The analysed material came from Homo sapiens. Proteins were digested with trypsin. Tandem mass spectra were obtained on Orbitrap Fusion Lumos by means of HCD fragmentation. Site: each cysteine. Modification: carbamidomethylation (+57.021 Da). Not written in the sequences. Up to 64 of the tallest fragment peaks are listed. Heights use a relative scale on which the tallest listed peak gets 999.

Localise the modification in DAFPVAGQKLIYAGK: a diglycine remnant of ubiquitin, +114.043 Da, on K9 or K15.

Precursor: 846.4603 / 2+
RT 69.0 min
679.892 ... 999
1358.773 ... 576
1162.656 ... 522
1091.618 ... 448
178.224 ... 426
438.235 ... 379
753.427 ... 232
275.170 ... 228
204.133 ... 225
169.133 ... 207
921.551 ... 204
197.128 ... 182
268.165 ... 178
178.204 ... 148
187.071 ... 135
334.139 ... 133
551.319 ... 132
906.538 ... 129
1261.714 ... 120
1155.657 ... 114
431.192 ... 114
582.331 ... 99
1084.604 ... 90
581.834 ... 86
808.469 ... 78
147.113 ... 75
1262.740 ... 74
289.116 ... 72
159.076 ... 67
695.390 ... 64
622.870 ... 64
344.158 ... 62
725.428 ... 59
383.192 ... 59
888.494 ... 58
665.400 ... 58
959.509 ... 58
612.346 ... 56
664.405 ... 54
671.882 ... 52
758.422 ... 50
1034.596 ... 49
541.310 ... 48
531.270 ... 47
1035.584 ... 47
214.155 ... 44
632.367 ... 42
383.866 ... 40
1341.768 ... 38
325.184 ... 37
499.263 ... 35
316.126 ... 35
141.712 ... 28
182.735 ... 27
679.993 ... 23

DAFPVAGQK(gg)LIYAGK, with K9 as the site. Putting the modification on K9 matches y2 at 204.133, y3 at 275.170 and y4 at 438.235; putting it on K15 does not.

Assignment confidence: high
Ions assigned:
- 147.113: y1
- 159.076: a2
- 169.133: internal PV-CO
- 187.071: b2
- 197.128: internal PV
- 204.133: y2
- 268.165: internal PVA
- 275.170: y3
- 316.126: b3-H2O
- 325.184: internal PVAG
- 334.139: b3
- 431.192: b4
- 438.235: y4
- 499.263: internal AGQK(gg)
- 541.310: internal GQK(gg)L
- 551.319: y5
- 581.834: y10++
- 582.331: y10++ 13C
- 664.405: y6
- 679.892: y12++
- 753.427: y13++
- 906.538: y7
- 1034.596: y8
- 1091.618: y9
- 1162.656: y10
- 1261.714: y11
- 1358.773: y12